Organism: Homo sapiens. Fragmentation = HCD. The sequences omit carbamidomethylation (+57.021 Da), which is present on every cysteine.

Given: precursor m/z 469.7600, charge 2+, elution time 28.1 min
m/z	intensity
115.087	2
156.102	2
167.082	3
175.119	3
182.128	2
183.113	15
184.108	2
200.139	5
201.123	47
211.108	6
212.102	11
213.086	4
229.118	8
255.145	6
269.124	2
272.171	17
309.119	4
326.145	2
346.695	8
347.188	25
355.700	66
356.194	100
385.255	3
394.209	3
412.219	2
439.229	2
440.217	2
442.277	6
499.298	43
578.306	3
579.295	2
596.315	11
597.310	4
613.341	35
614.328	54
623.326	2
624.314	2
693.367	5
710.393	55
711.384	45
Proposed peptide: Q[Deamidated]VPNGGIPR
How sure: high
Competing matches: none close
Mods: deamidation on Q1
Formula: C40H67N13O13
Mass error: +7.8 ppm
Bond coverage: 7 of 8
From protein: SLAIN motif-containing protein 2 (SLAIN2, Q9P270)
Residues: 438-446
Taxon: Homo sapiens
Neutral mass: 937.505 Da
Residues the ladder does not order: Q1-V2
Peak annotations:
115.087	2	?
156.102	2	?
167.082	3	?
175.119	3	y1
182.128	2	?
183.113	15	?
184.108	2	int PN-28
200.139	5	?
201.123	47	a2
211.108	6	b2-18
212.102	11	int PN
213.086	4	?
229.118	8	b2
255.145	6	y2-17
269.124	2	int PNG
272.171	17	y2
309.119	4	?
326.145	2	int PNGG
346.695	8	?
347.188	25	y7-17^2
355.700	66	y7^2
356.194	100	?
385.255	3	y3
394.209	3	?
412.219	2	a4
439.229	2	int PNGGI
440.217	2	b4
442.277	6	y4
499.298	43	y5
578.306	3	?
579.295	2	?
596.315	11	y6-17
597.310	4	?
613.341	35	y6
614.328	54	?
623.326	2	?
624.314	2	?
693.367	5	y7-17
710.393	55	y7
711.384	45	?